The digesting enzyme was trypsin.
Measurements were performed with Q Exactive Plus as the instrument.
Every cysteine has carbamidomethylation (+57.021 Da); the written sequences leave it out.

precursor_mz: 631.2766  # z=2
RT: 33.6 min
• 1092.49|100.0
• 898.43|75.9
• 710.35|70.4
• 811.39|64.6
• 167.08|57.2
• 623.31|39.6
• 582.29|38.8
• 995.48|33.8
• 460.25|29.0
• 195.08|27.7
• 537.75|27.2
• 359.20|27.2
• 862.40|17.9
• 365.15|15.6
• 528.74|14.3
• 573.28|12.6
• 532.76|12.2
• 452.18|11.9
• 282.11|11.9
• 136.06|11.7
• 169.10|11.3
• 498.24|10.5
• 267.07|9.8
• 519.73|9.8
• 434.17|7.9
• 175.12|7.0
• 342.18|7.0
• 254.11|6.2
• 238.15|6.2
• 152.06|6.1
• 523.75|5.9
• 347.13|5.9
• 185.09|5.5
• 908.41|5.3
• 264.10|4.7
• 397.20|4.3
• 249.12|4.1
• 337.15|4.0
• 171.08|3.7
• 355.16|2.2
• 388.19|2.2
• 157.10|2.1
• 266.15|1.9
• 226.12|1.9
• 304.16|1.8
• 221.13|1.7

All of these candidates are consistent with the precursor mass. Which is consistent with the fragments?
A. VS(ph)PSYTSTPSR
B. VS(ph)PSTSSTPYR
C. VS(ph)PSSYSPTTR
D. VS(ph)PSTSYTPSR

It's D: VS(ph)PSTSYTPSR. Ion types: b and y; matched: 8 for A, 8 for B, 6 for C and 10 for D.

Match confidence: 0.99
Identified fragments: 175.12 -> y1+; 359.20 -> y3+; 460.25 -> y4+; 623.31 -> y5+; 710.35 -> y6+; 811.39 -> y7+; 898.43 -> y8+; 995.48 -> y9+; 498.24 -> y9++; 267.07 -> b2+; 342.18 -> y3-NH3+; 397.20 -> y7-H2O++; 532.76 -> y10-H3PO4++; 169.10 -> b2-H3PO4+; 266.15 -> b3-H3PO4+; 582.29 -> p-H3PO4++; 157.10 -> int. PS-CO; 167.08 -> int. PS-H2O; 185.09 -> int. PS